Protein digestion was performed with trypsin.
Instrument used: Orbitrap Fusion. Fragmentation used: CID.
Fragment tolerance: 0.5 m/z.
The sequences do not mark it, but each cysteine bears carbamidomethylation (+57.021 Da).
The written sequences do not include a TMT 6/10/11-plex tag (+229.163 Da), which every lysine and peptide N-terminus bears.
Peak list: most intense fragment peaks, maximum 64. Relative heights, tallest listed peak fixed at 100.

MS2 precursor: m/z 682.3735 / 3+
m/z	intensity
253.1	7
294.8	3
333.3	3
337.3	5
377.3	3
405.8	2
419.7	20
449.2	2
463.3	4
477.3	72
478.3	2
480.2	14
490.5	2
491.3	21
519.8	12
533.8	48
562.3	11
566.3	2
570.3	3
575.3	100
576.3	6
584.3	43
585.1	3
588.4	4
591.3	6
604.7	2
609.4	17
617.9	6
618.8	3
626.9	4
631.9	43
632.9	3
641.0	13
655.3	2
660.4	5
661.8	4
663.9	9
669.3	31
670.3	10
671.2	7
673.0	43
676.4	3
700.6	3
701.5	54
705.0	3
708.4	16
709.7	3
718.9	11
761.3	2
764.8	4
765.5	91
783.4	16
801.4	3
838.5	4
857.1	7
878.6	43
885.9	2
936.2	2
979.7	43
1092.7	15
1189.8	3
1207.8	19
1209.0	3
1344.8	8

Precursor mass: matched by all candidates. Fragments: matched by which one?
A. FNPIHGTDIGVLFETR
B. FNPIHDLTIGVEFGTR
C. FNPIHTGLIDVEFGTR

Answer: B

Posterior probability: 99%
Peaks accounted for: y3 333.3, b1 377.3, b5²⁺ 419.7, b6²⁺ 477.3, y4 480.2, y9²⁺ 490.5, b2 491.3, b7²⁺ 533.8, b3-H2O 570.3, b8²⁺ 584.3, b3 588.4, y5-H2O 591.3, y11²⁺ 604.7, y5 609.4, b9-H2O²⁺ 631.9, b9²⁺ 641.0, y12-H2O²⁺ 663.9, b10²⁺ 669.3, y12²⁺ 673.0, b4 701.5, y6 708.4, b11²⁺ 718.9, y7 765.5, b12²⁺ 783.4, b5 838.5, b13²⁺ 857.1, y8 878.6, b15²⁺ 936.2, y9 979.7, y10 1092.7, y11-H2O 1189.8, y11 1207.8, y11+i 1209.0, y12 1344.8